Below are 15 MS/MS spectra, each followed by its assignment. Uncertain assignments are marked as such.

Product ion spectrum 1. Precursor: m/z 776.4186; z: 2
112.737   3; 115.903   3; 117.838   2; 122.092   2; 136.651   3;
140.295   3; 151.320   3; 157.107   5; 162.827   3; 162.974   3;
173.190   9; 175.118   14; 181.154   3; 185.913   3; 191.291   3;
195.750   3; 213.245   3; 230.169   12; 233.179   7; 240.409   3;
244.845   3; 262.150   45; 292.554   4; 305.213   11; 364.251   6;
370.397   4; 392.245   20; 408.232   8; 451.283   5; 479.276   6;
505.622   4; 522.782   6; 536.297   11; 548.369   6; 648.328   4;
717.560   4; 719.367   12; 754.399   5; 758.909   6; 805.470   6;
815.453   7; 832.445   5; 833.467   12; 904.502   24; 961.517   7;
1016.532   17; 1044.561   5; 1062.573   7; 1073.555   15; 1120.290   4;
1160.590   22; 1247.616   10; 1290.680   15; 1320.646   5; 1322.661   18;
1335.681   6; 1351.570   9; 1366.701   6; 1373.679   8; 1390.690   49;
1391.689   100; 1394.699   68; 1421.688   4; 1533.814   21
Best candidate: (tmtpro)-SSGPSLAGTVESR
Certainty: 99%
Next best: -
Formula: C58[13C]7H111N17[15N]2O24
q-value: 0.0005
Stretches of unproven order: P4-S5, V10-E11
Ion assignments: 262.150 (y2+), 904.502 (b7+), 1160.590 (y12+), 392.245 (b1+), 1016.532 (y10+), 1073.555 (y11+), 1290.680 (b11+), 175.118 (y1+), 719.367 (y7+), 833.467 (b6+), 536.297 (b3+), 305.213 (tag ion), 961.517 (b8+), 815.453 (b6-H2O+), 1062.573 (b9+), 479.276 (b2+), 805.470 (a6+), 364.251 (a1+), 832.445 (y8+), 157.107 (y1-H2O+), 1044.561 (b9-H2O+), 451.283 (a2+), 648.328 (y6+)

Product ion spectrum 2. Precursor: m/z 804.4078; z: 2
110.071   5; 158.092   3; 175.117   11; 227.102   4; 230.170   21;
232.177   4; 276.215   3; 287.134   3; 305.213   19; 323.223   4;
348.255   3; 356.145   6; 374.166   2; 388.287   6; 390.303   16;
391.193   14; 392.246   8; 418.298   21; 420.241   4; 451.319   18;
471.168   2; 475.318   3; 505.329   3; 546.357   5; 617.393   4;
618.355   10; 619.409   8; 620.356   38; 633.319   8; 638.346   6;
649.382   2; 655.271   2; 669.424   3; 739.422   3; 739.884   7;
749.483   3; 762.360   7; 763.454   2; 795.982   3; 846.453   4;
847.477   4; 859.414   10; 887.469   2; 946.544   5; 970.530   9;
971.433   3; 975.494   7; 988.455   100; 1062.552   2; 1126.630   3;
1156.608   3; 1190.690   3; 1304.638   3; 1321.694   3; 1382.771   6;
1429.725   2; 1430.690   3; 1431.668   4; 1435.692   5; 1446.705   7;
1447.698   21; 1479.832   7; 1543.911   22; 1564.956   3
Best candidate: (tmtpro)-SIDPEEVE(me)SRE
Certainty: 90%
Next best: -
Formula: C61[13C]7H111N15[15N]2O27
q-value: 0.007
Stretches of unproven order: P4-E5, V7-E8, S9-E11
Ion assignments: 988.455 (y8+), 620.356 (b3+), 305.213 (tag ion), 391.193 (y3+), 633.319 (y5+), 392.246 (b1+), 975.494 (b6+), 762.360 (y6+), 356.145 (int. PEE), 846.453 (b5+), 971.433 (y8-NH3+), 505.329 (b2+), 287.134 (y2-NH3+), 374.166 (y3-NH3+), 471.168 (int. DPEE)

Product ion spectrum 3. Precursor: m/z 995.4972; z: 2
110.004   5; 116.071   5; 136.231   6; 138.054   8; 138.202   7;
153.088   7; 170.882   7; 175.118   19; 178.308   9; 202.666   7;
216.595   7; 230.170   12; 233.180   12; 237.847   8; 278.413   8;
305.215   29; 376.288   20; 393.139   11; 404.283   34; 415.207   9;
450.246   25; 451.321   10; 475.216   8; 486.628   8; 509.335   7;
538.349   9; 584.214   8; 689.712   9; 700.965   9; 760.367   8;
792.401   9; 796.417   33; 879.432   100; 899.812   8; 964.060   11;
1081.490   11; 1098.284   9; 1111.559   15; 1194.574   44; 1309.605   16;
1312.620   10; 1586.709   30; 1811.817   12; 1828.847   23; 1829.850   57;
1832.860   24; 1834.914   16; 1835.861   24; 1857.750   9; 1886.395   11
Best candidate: (tmtpro)-VSW(kyn)DISDSNVEQFR
Certainty: 90%
Next best: -
Formula: C80[13C]7H133N21[15N]2O30
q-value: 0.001
Stretches of unproven order: S2-W3, S6-D7, N9-E11, Q12-F13
Ion assignments: 879.432 (y7+), 1194.574 (y10+), 404.283 (b1+), 796.417 (b4+), 1586.709 (y13+), 305.215 (tag ion), 450.246 (y3+), 376.288 (a1+), 175.118 (y1+), 1309.605 (y11+), 1111.559 (b7+), 1081.490 (y9+), 393.139 (int. SW(kyn)D), 792.401 (y6+)

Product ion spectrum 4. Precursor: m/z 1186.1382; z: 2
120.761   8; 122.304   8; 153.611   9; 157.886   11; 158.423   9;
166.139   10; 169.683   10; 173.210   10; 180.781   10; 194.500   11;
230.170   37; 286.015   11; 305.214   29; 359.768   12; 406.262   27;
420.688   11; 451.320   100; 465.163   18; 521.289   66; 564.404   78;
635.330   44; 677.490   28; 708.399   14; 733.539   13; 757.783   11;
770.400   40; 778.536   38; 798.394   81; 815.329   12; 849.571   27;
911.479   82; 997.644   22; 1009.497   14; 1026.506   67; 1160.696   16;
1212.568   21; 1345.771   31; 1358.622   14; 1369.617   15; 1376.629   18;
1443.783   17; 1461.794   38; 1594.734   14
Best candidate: (tmtpro)-TDNYIN(deam)GEYFATIIK(tmtpro)
Certainty: 90%
Next best: -
Formula: C97[13C]14H169N19[15N]4O33
Stretches of unproven order: G7-E8, Y9-F10
Ion assignments: 451.320 (y1+), 911.479 (b5+), 798.394 (b4+), 564.404 (y2+), 1026.506 (b6+), 521.289 (b2+), 635.330 (b3+), 770.400 (a4+), 778.536 (y4+), 1345.771 (y9+), 305.214 (tag ion), 677.490 (y3+), 406.262 (b1+), 849.571 (y5+), 1212.568 (b8+), 465.163 (int. N(deam)GEY)

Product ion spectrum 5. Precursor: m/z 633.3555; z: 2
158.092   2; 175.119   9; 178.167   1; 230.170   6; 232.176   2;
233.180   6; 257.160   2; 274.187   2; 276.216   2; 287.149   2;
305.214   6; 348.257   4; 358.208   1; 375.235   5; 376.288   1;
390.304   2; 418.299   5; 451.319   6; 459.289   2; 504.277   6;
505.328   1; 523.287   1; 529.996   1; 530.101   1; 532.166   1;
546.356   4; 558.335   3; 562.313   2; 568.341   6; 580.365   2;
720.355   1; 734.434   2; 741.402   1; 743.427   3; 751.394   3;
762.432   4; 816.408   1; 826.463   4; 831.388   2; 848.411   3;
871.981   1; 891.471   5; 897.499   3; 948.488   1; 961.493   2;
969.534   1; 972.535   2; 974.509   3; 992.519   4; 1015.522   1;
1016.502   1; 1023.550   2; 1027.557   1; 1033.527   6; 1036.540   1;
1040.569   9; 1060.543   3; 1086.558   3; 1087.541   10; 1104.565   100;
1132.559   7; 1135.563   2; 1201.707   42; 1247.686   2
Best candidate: (tmtpro)-LQSEETVR
Certainty: 99%
Next best: -
Formula: C47[13C]7H93N13[15N]2O19
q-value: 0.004
Stretches of unproven order: S3-E4
Ion assignments: 175.119 (y1+), 305.214 (tag ion), 504.277 (y4+), 418.299 (b1+), 375.235 (y3+), 891.471 (b5+), 762.432 (b4+), 992.519 (b6+), 546.356 (b2+), 974.509 (b6-H2O+), 848.411 (y7+), 390.304 (a1+), 831.388 (y7-NH3+), 257.160 (y2-NH3+), 734.434 (a4+), 274.187 (y2+), 158.092 (y1-NH3+), 720.355 (y6+), 358.208 (y3-NH3+)

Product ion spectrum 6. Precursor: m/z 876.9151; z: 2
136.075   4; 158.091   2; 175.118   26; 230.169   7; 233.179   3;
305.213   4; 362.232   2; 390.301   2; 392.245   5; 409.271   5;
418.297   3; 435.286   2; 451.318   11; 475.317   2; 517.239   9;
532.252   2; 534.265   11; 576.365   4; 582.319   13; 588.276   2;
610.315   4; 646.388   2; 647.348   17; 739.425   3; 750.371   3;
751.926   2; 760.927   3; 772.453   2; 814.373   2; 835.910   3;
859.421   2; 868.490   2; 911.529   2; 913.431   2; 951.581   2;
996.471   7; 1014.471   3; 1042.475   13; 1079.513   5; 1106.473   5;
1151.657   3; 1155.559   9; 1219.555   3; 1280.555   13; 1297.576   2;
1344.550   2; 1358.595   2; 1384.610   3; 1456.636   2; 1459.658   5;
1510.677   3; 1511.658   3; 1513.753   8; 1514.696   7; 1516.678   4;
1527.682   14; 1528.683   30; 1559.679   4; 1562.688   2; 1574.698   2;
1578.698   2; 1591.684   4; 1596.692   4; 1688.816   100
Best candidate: (tmtpro)-SW(diox)M(ox)GYELPFDR
Certainty: 90%
Next best: -
Formula: C73[13C]7H114N16[15N]2O24S
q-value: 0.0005
Stretches of unproven order: Y5-E6, P8-D10
Ion assignments: 175.118 (y1+), 647.348 (y5+), 582.319 (a2+), 1042.475 (b6-CH4SO+), 534.265 (y4+), 517.239 (y4-NH3+), 1155.559 (b7-CH4SO+), 996.471 (y8+), 1514.696 (b10-CH4SO+), 392.245 (b1+), 1106.473 (b6+), 1079.513 (y9-CH4SO+), 610.315 (b2+), 305.213 (tag ion), 136.075 (imm Y), 1219.555 (b7+), 750.371 (b4-CH4SO+), 913.431 (b5-CH4SO+), 1297.576 (y10-CH4SO+), 814.373 (b4+), 1344.550 (y10-NH3+), 1578.698 (b10+), 158.091 (y1-NH3+)

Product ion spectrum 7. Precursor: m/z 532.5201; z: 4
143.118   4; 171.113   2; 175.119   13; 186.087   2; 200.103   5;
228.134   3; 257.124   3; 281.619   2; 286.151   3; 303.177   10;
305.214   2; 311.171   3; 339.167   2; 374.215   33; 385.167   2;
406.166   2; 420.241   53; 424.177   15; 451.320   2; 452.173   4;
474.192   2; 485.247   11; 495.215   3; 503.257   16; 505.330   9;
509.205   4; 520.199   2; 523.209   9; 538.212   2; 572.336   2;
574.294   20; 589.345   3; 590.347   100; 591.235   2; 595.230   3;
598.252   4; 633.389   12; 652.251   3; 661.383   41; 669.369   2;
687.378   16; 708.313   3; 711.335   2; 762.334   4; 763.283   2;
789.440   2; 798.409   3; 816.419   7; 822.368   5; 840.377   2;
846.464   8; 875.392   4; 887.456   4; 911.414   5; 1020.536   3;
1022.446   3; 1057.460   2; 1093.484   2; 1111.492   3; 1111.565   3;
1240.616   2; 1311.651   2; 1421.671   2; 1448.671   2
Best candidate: none found

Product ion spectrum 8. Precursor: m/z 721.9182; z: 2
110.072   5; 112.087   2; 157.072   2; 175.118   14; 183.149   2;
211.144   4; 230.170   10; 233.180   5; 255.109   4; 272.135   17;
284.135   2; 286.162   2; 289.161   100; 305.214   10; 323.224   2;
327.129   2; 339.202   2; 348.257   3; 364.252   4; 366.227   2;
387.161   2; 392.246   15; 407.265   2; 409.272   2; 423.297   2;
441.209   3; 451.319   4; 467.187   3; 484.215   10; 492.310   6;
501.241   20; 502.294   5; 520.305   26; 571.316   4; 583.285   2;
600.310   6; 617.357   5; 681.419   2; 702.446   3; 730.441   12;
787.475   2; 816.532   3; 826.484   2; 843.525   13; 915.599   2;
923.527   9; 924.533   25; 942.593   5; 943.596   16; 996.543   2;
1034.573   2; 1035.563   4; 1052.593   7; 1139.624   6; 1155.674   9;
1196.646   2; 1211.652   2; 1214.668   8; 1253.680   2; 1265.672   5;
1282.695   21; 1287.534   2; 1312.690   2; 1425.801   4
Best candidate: (tmtpro)-SQPLLVPDNR
Certainty: 99%
Next best: -
Formula: C57[13C]7H108N16[15N]2O19
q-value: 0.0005
Stretches of unproven order: P7-D8
Ion assignments: 289.161 (y2+), 520.305 (b2+), 501.241 (y4+), 272.135 (y2-NH3+), 392.246 (b1+), 175.118 (y1+), 843.525 (b5+), 730.441 (b4+), 484.215 (y4-NH3+), 305.214 (tag ion), 923.527 (y8+), 600.310 (y5+), 492.310 (a2+), 617.357 (b3+), 502.294 (b2-H2O+), 942.593 (b6+), 364.252 (a1+), 211.144 (int. PL), 702.446 (a4+), 423.297 (int. PLLV), 339.202 (int. QPL), 112.087 (imm R-NH3), 183.149 (int. PL-CO), 327.129 (int. PDN), 583.285 (y5-NH3+), 826.484 (y7+), 387.161 (y3-NH3+)

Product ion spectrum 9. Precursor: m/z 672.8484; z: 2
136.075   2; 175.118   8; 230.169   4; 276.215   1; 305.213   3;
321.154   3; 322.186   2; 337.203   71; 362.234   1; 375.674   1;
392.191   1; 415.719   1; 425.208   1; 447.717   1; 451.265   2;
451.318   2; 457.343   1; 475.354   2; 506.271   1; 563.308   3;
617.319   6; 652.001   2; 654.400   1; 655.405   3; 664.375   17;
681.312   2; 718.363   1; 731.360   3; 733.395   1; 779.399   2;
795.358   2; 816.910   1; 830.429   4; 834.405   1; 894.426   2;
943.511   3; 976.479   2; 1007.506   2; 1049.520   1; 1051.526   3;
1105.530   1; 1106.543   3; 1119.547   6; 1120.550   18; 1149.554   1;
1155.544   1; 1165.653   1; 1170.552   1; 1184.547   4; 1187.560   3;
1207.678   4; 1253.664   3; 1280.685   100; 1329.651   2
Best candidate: (tmtpro)-GGM(ox)DNVLYR
Certainty: 90%
Next best: -
Formula: C51[13C]7H94N14[15N]2O18S
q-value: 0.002
Stretches of unproven order: G2-M3
Ion assignments: 664.375 (y5+), 175.118 (y1+), 617.319 (b4-CH4SO+), 830.429 (b6-CH4SO+), 731.360 (b5-CH4SO+), 943.511 (b7-CH4SO+), 321.154 (y2-NH3+), 305.213 (tag ion), 894.426 (b6+), 779.399 (y6+), 1007.506 (b7+), 795.358 (b5+), 681.312 (b4+), 136.075 (imm Y), 451.265 (y3+), 362.234 (b1+)

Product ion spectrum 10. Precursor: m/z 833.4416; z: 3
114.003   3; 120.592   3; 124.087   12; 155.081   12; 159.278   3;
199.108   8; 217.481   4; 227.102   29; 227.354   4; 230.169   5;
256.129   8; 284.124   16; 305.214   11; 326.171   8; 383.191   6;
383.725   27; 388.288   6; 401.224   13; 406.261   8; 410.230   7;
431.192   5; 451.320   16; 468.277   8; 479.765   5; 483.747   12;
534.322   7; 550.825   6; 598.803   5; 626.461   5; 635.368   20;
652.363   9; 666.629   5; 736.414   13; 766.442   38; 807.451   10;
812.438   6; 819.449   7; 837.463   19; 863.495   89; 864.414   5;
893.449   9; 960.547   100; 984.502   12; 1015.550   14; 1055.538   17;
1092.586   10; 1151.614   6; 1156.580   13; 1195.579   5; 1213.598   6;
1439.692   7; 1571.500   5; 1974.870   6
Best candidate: (tmtpro)-TQTTTM(ox)ATGPEVPPPW(diox)K(tmtpro)
Certainty: 90%
Next best: -
Formula: C98[13C]14H178N22[15N]4O35S
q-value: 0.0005
Stretches of unproven order: P10-E11, P15-W16
Ion assignments: 960.547 (y5+), 863.495 (y4+), 766.442 (y3+), 227.102 (int. PE), 383.725 (y3++), 635.368 (b3+), 837.463 (b5+), 1055.538 (b7+), 284.124 (int. GPE), 451.320 (y1+), 736.414 (b4+), 1156.580 (b8+), 155.081 (int. GP), 984.502 (b6+), 305.214 (tag ion), 1092.586 (b8-CH4SO+), 652.363 (y2-NH3+), 256.129 (int. TGP), 326.171 (int. PEV), 406.261 (b1+), 199.108 (int. PE-CO), 819.449 (b5-H2O+), 1439.692 (b11+), 534.322 (b2+), 383.191 (int. GPEV), 1213.598 (b9+)

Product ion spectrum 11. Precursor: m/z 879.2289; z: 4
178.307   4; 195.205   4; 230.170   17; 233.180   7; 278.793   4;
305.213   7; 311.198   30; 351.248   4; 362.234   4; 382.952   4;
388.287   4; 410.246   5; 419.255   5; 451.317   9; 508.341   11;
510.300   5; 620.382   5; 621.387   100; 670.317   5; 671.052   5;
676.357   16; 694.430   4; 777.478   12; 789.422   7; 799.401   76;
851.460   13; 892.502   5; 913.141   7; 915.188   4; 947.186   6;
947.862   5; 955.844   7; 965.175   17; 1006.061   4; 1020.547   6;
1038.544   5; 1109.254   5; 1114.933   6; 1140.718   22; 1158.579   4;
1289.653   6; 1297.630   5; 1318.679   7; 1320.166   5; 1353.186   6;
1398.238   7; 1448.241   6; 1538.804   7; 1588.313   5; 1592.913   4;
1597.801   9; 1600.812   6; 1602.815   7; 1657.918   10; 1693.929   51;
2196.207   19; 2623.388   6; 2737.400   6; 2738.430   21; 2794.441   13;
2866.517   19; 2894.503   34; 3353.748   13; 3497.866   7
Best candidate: (tmtpro)-GGP(ox)GSP(ox)GP(ox)K(tmtpro)GEK(tmtpro)GEP(ox)GGAGADGVP(ox)GK(tmtpro)
Certainty: 40%
Next best: -
Ion assignments: 621.387 (y3+), 311.198 (y3++), 2196.207 (b14+), 965.175 (b23+++), 676.357 (b5+), 2794.441 (b22+), 777.478 (y5+), 508.341 (y2+), 451.317 (y1+), 305.213 (tag ion), 913.141 (b21+++), 1318.679 (y12+), 2737.400 (b21+), 1020.547 (y8+), 419.255 (b2+), 892.502 (y6+), 362.234 (b1+)

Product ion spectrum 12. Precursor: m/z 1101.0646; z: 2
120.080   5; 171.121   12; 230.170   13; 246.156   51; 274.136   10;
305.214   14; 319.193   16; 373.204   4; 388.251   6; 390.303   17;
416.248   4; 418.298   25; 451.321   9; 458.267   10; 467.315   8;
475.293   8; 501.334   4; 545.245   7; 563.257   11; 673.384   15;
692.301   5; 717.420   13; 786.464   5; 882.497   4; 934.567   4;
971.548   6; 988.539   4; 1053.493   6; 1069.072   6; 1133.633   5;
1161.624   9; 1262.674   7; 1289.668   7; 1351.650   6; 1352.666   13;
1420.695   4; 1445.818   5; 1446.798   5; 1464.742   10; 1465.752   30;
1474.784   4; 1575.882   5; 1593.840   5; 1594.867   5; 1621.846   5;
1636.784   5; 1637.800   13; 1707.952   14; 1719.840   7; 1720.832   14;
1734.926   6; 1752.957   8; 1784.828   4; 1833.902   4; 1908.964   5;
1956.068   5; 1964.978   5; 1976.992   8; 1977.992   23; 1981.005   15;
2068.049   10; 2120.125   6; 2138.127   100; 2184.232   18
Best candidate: (tmtpro)-LM(ox)GDLGQLTFLEW(ox)DAR
Certainty: 75%
Next best: -
Ion assignments: 246.156 (y2+), 418.298 (b1+), 390.303 (a1+), 673.384 (b4-CH4SO+), 305.214 (tag ion), 563.257 (y4+), 1464.742 (y12+), 475.293 (int. LTFL), 545.245 (y4-H2O+), 971.548 (b7-CH4SO+), 1351.650 (y11+), 1053.493 (y8+), 692.301 (y5+), 120.080 (imm F), 786.464 (b5-CH4SO+), 1621.846 (b12-NH3+), 1636.784 (y14+), 1445.818 (b11-CH4SO+), 501.334 (b2-CH4SO+)

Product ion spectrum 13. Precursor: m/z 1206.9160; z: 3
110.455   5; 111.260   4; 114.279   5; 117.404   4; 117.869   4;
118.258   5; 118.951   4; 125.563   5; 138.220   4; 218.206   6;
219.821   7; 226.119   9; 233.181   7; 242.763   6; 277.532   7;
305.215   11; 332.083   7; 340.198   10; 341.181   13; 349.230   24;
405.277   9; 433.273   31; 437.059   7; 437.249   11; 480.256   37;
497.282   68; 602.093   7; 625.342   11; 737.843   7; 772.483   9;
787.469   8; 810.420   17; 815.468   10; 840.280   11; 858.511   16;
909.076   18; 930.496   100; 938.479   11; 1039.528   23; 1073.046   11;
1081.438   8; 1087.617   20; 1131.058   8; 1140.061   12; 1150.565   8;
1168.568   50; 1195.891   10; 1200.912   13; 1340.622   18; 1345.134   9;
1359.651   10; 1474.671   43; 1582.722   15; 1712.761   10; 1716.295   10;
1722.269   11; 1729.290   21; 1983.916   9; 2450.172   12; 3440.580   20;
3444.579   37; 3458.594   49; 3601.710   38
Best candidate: (tmtpro)-QPREDGNEEDK(tmtpro)ENQGDETQGQQPPQR at M+1
Certainty: 95%
Next best: -
Formula: C134[13C]14H235N43[15N]4O58
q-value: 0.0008
Stretches of unproven order: P2-E4, G6-E9, K11-E12, N13-Q14, G15-D16, G20-Q21, P23-R26
Ion assignments: 930.496 (b5+), 497.282 (y4+), 1168.568 (y10+), 1474.671 (b10+), 480.256 (y4-NH3+), 433.273 (b1+), 1039.528 (y9+), 1340.622 (y12+), 810.420 (y7+), 1582.722 (y14+), 1200.912 (precursor-NH3+++), 2450.172 (b16+), 625.342 (y5+), 938.479 (y8+), 305.215 (tag ion), 815.468 (b4+), 1359.651 (b9+), 405.277 (a1+), 226.119 (int. QP), 1150.565 (y10-H2O+), 1131.058 (b14-NH3++), 787.469 (a4+), 737.843 (b10++)

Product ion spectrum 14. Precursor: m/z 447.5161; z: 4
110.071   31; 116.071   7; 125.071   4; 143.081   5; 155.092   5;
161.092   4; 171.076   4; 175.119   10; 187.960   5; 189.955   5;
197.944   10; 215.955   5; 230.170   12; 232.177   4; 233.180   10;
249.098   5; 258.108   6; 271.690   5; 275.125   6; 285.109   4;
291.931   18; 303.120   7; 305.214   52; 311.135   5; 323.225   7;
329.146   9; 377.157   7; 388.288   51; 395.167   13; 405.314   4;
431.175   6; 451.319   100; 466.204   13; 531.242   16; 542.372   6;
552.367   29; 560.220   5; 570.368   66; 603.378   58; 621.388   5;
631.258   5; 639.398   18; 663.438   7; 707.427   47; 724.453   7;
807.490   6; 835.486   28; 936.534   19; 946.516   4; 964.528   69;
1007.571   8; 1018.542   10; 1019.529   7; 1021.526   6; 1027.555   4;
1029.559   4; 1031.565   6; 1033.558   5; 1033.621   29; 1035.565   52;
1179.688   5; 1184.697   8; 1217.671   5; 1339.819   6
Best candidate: K(tmtpro)HHQEALSTK(tmtpro)
Certainty: 98%
Next best: -
Formula: C66[13C]14H133N19[15N]4O22
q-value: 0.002
Stretches of unproven order: K1-H2
Ion assignments: 451.319 (y1+), 964.528 (b5+), 570.368 (b2+), 1035.565 (b6+), 305.214 (tag ion), 707.427 (b3+), 110.071 (imm H), 552.367 (y2+), 835.486 (b4+), 936.534 (a5+), 639.398 (y3+), 466.204 (int. HQEA), 395.167 (int. HQE), 1018.542 (b6-NH3+), 329.146 (int. QEA), 1007.571 (a6+), 377.157 (int. HQE-H2O), 542.372 (a2+), 807.490 (a4+), 258.108 (int. QE), 275.125 (int. HH), 1217.671 (y8+), 621.388 (y3-H2O+), 311.135 (int. QEA-H2O), 946.516 (b5-H2O+), 405.314 (a1+)

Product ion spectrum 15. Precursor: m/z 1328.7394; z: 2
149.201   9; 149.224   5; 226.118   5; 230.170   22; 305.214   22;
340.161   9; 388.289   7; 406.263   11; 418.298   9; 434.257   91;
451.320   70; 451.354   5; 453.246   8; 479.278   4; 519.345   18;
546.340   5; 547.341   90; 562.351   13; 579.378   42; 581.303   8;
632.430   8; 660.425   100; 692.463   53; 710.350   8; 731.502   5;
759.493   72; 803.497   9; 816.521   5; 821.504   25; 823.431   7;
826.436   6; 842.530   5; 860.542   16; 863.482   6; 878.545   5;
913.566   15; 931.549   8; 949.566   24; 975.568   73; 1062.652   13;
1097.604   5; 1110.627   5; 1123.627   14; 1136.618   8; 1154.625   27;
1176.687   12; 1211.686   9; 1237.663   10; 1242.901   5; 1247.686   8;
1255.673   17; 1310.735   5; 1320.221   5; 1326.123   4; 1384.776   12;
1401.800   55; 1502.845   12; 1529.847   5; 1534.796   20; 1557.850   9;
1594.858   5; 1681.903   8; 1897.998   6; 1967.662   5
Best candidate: unknown

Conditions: The sample derives from Mus musculus. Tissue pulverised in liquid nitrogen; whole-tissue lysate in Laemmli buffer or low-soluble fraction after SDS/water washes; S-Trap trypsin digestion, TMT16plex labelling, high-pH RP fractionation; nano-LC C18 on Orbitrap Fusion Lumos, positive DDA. Digested with trypsin. The instrument used was Orbitrap Fusion Lumos.